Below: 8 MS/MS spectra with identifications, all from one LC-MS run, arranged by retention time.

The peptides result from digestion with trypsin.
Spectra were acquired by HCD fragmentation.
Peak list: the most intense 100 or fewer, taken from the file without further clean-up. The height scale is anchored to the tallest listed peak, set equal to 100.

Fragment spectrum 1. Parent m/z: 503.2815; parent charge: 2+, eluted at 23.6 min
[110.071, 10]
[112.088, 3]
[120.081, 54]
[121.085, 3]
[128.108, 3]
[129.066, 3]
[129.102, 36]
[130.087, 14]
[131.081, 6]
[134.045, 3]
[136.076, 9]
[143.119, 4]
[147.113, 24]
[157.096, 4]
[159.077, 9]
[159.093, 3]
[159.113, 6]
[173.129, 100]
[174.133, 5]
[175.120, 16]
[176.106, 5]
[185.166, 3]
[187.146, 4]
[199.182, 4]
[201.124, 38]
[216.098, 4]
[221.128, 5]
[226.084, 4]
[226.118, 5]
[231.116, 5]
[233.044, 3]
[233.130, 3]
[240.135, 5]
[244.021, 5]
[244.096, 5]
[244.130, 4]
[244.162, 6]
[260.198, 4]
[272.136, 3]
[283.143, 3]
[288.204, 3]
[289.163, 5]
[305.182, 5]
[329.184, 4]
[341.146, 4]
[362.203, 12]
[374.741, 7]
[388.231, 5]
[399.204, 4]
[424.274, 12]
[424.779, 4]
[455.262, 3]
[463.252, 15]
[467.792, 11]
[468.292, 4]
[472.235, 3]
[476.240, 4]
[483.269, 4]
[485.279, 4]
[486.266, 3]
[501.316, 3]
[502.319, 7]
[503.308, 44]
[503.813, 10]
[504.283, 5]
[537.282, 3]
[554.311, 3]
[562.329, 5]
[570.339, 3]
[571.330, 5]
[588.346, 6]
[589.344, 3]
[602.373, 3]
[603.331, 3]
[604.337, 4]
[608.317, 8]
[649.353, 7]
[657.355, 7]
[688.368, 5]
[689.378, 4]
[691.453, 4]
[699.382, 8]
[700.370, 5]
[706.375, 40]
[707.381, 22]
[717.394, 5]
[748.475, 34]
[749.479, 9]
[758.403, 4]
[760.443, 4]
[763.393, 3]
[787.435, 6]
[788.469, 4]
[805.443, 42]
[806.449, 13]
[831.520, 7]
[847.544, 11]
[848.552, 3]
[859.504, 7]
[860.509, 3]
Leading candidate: SIVGSVTGGTK, probability 0.99
Labelled peaks:
y1: 147.113
y3: 305.182
y4: 362.203
y5: 463.252
y7: 649.353
y8: 706.375
y9: 805.443
b2: 201.124
b9: 758.403
y1-H2O: 129.102
y1-NH3: 130.087
y8-H2O: 688.368
y9-H2O: 787.435
a2: 173.129
internal-TGG: 216.098
internal-VGS-H2O: 226.118
internal-VGS: 244.130
a2 M+1: 174.133
y8-H2O M+1: 689.378
Likely also present: NSVVAFQSR, 2+, precursor 504.27. Ions: y1 175.120, y4 537.282, y5 608.317, y6 707.381, y7 806.449

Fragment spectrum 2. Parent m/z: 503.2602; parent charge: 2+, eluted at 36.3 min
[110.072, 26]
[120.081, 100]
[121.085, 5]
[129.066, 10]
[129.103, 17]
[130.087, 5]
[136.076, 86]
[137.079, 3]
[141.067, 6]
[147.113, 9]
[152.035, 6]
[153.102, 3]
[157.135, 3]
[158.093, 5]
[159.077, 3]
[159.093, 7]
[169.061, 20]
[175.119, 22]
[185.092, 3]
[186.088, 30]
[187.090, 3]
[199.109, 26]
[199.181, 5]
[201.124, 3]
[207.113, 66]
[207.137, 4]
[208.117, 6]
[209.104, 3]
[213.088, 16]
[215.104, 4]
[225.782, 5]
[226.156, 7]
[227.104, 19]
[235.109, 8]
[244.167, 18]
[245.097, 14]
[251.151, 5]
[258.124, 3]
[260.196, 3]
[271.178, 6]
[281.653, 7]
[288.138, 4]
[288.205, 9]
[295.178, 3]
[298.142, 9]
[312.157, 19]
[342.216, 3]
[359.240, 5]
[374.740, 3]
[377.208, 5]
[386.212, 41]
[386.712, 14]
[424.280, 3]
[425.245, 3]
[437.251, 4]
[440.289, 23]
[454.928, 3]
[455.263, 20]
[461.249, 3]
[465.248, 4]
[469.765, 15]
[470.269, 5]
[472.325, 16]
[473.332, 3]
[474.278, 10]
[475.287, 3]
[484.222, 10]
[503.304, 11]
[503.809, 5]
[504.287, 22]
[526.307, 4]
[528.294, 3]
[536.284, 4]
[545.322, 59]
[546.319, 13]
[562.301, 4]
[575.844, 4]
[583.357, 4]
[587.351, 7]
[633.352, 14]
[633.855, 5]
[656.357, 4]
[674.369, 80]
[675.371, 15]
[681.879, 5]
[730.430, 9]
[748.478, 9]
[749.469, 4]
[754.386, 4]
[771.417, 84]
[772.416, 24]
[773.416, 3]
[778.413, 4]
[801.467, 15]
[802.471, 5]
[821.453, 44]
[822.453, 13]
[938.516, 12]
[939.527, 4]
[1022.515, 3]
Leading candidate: AYPEAWIR, probability 0.99
Labelled peaks:
y1: 175.119
y2: 288.205
y3: 474.278
y4: 545.322
y5: 674.369
y6: 771.417
y6^2+: 386.212
b2: 235.109
y1-NH3: 158.093
y2-NH3: 271.178
y4-NH3: 528.294
y5-H2O: 656.357
y6-NH3: 754.386
y6-H2O^2+: 377.208
a2: 207.113
internal-PE-CO: 199.109
internal-PE: 227.104
internal-AW: 258.124
internal-PEA: 298.142
internal-PEAW: 484.222
immonium Y: 136.076
immonium W: 159.093
immonium Y M+1: 137.079
a2 M+1: 208.117
y6^2+ M+1: 386.712
y5 M+1: 675.371
y6 M+1: 772.416
y6 M+2: 773.416
Likely also present: FPDVIHAFKPNPK, 3+, precursor 503.94. Ions: y1 147.113, y2 244.167, y4 455.263, y5 583.357, y6 730.430, y7 801.467

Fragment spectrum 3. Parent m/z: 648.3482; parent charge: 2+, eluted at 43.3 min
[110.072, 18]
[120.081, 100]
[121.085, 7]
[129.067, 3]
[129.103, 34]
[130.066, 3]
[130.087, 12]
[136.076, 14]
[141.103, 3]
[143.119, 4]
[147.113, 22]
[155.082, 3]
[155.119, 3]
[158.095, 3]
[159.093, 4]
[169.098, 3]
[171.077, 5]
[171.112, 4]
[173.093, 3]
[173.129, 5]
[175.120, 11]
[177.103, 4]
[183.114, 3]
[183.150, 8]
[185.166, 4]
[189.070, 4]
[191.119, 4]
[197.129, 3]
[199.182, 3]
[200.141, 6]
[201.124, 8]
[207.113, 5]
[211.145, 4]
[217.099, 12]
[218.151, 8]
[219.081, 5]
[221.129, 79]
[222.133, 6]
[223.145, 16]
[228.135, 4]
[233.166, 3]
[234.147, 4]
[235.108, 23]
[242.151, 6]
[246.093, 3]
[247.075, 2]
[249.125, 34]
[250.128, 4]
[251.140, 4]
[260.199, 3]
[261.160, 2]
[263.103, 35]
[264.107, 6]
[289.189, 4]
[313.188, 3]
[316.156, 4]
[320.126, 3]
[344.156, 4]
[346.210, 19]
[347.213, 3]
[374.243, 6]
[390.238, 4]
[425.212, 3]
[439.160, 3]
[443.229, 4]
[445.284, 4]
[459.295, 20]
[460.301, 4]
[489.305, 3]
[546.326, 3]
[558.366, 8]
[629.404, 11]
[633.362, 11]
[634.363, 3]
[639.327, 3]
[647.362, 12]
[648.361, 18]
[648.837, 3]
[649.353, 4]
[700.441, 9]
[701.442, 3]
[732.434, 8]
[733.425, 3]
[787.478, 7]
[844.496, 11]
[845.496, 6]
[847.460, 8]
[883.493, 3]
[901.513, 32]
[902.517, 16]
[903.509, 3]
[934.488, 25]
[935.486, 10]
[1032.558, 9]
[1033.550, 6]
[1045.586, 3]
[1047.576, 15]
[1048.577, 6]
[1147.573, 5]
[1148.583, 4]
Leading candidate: TFLSDVSTANLK, probability 0.99
Labelled peaks:
y1: 147.113
y2: 260.199
y3: 374.243
y4: 445.284
y5: 546.326
y6: 633.362
y7: 732.434
y8: 847.460
y9: 934.488
y10: 1047.576
b2: 249.125
y1-H2O: 129.103
y1-NH3: 130.087
a2: 221.129
immonium F: 120.081
immonium F M+1: 121.085
a2 M+1: 222.133
b2 M+1: 250.128
y6 M+1: 634.363
y9 M+1: 935.486
y10 M+1: 1048.577

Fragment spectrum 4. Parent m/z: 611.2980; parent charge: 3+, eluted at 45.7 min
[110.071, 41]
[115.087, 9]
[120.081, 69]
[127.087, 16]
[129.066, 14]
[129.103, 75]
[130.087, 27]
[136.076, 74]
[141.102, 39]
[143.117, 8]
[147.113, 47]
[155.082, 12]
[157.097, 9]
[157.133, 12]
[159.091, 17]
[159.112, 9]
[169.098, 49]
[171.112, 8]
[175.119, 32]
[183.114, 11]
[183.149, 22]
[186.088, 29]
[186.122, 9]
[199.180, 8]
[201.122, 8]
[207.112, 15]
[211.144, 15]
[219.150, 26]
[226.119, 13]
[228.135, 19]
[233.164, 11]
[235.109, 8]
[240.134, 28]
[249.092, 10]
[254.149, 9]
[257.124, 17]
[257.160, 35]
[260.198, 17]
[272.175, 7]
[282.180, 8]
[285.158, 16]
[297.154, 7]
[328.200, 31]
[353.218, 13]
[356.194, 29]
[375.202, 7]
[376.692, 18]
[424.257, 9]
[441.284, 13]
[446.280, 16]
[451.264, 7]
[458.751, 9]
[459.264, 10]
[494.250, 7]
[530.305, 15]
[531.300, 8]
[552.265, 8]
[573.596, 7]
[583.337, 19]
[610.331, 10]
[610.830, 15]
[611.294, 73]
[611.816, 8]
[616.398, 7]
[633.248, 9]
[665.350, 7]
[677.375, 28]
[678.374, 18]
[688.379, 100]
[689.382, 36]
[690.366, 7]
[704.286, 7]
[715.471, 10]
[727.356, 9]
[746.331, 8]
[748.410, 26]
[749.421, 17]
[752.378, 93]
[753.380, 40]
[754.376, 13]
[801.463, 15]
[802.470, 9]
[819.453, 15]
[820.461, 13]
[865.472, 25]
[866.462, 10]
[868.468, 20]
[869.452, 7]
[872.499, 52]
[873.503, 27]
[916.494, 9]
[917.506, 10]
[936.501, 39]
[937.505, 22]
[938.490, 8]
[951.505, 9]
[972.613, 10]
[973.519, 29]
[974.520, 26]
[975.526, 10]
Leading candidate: LPAAYDDAM(ox)DGLHWIK, probability 0.90
Labelled peaks:
y1: 147.113
y2: 260.198
y3: 446.280
y4: 583.337
y7: 868.468
y15^3+: 573.596
b2: 211.144
b3: 282.180
b4: 353.218
b7: 746.331
y1-H2O: 129.103
y1-NH3: 130.087
y8-CH4SO: 951.505
a2: 183.149
p^3+: 611.294
internal-PAA: 240.134
internal-GLHW: 494.250
internal-PAAYDD: 633.248
immonium H: 110.071
immonium Y: 136.076
immonium W: 159.091
Likely also present: VFGPAAFANVAR, 2+, precursor 610.33. Ions: y1 175.119, y5 530.305, y6 677.375, b7 690.366, y7 748.410, y8 819.453, y9 916.494, y10 973.519

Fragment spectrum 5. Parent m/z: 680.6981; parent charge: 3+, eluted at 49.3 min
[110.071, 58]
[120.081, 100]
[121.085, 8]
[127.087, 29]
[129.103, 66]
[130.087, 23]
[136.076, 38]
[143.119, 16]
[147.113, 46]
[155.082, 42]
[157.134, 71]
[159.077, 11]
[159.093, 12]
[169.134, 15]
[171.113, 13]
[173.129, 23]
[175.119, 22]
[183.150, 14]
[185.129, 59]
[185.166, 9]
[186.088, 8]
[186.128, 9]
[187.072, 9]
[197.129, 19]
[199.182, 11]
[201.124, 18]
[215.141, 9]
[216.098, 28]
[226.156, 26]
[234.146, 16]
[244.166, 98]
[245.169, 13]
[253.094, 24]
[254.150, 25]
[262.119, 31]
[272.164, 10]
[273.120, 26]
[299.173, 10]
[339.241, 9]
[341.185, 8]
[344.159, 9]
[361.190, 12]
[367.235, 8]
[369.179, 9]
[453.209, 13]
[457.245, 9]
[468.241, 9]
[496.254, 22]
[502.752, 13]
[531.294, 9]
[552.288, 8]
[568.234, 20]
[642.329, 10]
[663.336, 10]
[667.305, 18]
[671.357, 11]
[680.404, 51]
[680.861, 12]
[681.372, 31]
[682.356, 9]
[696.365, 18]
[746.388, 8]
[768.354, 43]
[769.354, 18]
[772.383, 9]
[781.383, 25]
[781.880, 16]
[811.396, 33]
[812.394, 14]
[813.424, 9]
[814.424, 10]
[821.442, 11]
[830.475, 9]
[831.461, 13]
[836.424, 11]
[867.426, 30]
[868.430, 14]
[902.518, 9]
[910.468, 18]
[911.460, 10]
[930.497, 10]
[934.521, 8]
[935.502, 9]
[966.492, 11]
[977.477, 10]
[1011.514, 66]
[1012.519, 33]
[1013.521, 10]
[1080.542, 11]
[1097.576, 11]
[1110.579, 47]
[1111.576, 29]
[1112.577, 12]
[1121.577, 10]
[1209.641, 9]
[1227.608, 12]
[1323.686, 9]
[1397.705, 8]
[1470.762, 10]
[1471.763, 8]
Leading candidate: LASQGIFNVVTVDSIHDPK, probability 0.99
Labelled peaks:
y1: 147.113
y2: 244.166
y4: 496.254
y6: 696.365
y7: 811.396
y8: 910.468
y9: 1011.514
y10: 1110.579
y11: 1209.641
y12: 1323.686
y13: 1470.762
b2: 185.129
b3: 272.164
b5: 457.245
b9: 930.497
y1-H2O: 129.103
y1-NH3: 130.087
y2-H2O: 226.156
y3-H2O: 341.185
b3-H2O: 254.150
b8-H2O: 813.424
b8-NH3: 814.424
a2: 157.134
internal-GI-CO: 143.119
internal-AS: 159.077
internal-GI: 171.113
internal-VT-CO: 173.129
internal-QG: 186.088
internal-VT: 201.124
internal-SQ: 216.098
internal-HD: 253.094
internal-FN: 262.119
internal-SQG: 273.120
internal-QGI: 299.173
internal-ASQG: 344.159
internal-FNV: 361.190
internal-DSIH: 453.209
immonium H: 110.071
immonium F: 120.081
immonium F M+1: 121.085
y2 M+1: 245.169
y7 M+1: 812.394
y9 M+1: 1012.519
y9 M+2: 1013.521
y10 M+1: 1111.576
y10 M+2: 1112.577
y13 M+1: 1471.763

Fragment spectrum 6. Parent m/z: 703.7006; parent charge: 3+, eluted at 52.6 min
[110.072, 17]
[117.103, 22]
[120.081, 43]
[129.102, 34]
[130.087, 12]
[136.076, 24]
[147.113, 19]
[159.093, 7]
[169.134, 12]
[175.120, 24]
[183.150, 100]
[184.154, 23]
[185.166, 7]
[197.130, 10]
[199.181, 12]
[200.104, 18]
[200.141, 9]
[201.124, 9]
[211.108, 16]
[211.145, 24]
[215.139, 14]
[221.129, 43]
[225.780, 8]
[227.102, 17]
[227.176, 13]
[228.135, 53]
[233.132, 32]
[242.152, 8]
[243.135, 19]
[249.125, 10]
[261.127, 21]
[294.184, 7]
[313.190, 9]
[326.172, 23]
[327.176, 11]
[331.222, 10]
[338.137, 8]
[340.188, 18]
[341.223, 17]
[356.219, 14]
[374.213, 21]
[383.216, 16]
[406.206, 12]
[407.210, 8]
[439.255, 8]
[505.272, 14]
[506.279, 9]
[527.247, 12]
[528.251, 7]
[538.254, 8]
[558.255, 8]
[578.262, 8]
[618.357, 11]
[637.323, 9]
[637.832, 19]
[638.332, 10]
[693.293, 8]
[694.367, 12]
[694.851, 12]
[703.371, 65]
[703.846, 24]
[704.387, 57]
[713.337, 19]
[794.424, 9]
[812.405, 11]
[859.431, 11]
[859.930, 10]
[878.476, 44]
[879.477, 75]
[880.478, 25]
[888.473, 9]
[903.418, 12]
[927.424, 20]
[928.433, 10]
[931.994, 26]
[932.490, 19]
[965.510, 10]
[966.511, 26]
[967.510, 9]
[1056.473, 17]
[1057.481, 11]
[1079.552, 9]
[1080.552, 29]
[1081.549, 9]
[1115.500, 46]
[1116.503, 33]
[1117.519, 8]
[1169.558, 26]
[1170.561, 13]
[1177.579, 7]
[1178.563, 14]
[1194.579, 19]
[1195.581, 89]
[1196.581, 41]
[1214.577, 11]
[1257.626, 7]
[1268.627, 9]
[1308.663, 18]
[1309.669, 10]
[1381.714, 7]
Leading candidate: M(ox)LLQPELVLEDVSQDHAR, probability 0.90
Labelled peaks:
y1: 175.120
y3: 383.216
y6: 713.337
y7: 812.405
y8: 927.424
y9: 1056.473
y10: 1169.558
y11: 1268.627
y12: 1381.714
b2: 261.127
b3: 374.213
y15-H2O^2+: 859.431
b2-CH4SO: 197.130
a2: 233.132
immonium H: 110.072
y15-H2O^2+ M+1: 859.930
y8 M+1: 928.433
y9 M+1: 1057.481
y10 M+1: 1170.561

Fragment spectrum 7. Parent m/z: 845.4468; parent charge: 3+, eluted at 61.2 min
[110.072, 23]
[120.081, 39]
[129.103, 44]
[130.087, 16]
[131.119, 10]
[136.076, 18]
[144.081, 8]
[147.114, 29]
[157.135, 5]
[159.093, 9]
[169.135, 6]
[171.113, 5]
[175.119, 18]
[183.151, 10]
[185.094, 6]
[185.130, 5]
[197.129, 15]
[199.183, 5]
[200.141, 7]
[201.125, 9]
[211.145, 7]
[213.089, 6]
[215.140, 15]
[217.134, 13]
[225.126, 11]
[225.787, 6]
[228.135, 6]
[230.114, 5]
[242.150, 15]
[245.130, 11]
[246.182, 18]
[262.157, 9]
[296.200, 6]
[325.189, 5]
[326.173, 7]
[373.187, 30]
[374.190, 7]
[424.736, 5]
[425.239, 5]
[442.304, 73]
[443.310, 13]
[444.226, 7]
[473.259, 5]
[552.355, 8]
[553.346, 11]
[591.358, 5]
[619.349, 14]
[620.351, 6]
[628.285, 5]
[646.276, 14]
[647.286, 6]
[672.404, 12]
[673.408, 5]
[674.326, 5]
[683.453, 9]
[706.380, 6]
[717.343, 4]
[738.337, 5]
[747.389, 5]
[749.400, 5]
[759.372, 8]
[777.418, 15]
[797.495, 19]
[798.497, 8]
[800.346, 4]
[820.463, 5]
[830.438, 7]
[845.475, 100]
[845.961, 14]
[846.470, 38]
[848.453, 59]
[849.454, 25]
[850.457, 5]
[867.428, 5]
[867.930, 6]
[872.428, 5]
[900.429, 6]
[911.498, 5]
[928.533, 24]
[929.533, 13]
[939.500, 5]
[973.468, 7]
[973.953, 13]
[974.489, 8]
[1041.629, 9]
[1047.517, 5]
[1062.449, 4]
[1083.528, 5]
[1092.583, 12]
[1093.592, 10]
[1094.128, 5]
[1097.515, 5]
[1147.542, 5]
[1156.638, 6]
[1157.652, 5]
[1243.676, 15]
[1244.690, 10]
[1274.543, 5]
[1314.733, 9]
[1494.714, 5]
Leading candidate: KYDLVSAAPFQASDIMNLQPVVK, probability 0.99
Labelled peaks:
y1: 147.114
y2: 246.182
y4: 442.304
y6: 683.453
y7: 797.495
y8: 928.533
y9: 1041.629
y10: 1156.638
y11: 1243.676
y12: 1314.733
b5: 619.349
b6: 706.380
b7: 777.418
b8: 848.453
b8^2+: 424.736
b9^2+: 473.259
b10: 1092.583
y1-H2O: 129.103
y1-NH3: 130.087
y5-NH3: 553.346
y8-NH3: 911.498
b8-H2O: 830.438
b18-NH3^2+: 974.489
a5: 591.358
a8: 820.463
internal-PV-CO: 169.135
internal-PV: 197.129
internal-NL-CO: 200.141
internal-PF-CO: 217.134
internal-NL: 228.135
internal-SAA: 230.114
internal-LQ: 242.150
internal-PF: 245.130
internal-PVV: 296.200
internal-QPV: 325.189
internal-PFQ: 373.187
internal-APFQ: 444.226
immonium F: 120.081
immonium Y: 136.076
internal-PFQ M+1: 374.190
b8^2+ M+1: 425.239
y4 M+1: 443.310
b5 M+1: 620.351
y7 M+1: 798.497
b8 M+1: 849.454
b8 M+2: 850.457
y8 M+1: 929.533
b10 M+1: 1093.592
y11 M+1: 1244.690

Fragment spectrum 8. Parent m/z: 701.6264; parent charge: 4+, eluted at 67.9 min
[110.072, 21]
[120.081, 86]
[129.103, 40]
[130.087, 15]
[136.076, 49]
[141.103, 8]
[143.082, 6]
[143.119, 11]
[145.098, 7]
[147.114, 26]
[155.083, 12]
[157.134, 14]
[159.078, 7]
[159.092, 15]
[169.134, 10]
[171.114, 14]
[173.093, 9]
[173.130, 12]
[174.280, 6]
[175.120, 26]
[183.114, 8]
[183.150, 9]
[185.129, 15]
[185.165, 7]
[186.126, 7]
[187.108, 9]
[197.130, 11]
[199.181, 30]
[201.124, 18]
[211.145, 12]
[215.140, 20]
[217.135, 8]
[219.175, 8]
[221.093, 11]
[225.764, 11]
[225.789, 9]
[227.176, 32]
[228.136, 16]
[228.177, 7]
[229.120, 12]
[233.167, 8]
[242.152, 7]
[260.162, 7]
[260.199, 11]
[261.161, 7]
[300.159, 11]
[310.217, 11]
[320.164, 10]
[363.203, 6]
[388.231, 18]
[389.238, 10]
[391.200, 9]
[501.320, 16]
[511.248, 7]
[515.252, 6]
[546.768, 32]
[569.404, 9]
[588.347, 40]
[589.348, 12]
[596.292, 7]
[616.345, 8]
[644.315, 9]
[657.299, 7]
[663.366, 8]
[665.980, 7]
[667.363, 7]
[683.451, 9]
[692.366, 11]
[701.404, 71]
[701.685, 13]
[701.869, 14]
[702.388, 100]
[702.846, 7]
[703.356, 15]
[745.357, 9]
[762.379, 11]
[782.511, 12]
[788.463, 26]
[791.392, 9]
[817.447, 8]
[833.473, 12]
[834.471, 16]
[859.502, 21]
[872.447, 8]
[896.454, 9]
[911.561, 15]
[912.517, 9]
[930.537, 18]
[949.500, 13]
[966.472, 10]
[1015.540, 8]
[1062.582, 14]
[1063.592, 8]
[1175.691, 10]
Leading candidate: YGVAVGNTPGVLTETTAELAASLSLAAAR, probability 0.90
Labelled peaks:
y1: 175.120
y4: 388.231
y5: 501.320
y6: 588.347
y8: 788.463
y9: 859.502
y10: 930.537
b2: 221.093
b3: 320.164
b4: 391.200
b8: 762.379
b11: 1015.540
y10-H2O: 912.517
b7-NH3: 644.315
b8-NH3: 745.357
a4: 363.203
internal-GVA: 228.136
immonium Y: 136.076
y4 M+1: 389.238
y6 M+1: 589.348